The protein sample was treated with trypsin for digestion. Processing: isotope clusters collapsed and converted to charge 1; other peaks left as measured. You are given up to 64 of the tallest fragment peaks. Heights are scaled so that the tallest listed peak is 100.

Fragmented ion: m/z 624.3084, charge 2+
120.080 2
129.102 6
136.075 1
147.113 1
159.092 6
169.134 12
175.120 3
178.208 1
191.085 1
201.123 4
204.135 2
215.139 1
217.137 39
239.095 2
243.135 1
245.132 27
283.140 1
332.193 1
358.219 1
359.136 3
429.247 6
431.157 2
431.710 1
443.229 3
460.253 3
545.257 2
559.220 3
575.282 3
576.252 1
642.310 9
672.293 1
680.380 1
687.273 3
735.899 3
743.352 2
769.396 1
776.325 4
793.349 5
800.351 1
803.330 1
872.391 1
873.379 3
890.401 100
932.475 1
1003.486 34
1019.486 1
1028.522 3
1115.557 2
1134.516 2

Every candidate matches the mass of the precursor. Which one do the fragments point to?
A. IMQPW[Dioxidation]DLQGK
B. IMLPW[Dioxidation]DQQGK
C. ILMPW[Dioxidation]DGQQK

B fits best. Per candidate, the matched b and y ions number 7 for A, 11 for B and 7 for C.

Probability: 0.90
Fragment matches: y1 (147.11); y2 (204.14); y3 (332.19); y4 (460.25); y5 (575.28); y6 (793.35); y7 (890.40); y8 (1003.49); y9 (1134.52); b2 (245.13); b3 (358.22); y1-H2O (129.10); y4-NH3 (443.23); y6-NH3 (776.33); y7-H2O (872.39); y7-NH3 (873.38); a2 (217.14); internal PW[Dioxidation]D (431.16); internal PW[Dioxidation]DQ (559.22); internal PW[Dioxidation]DQQ (687.27); W immonium (159.09)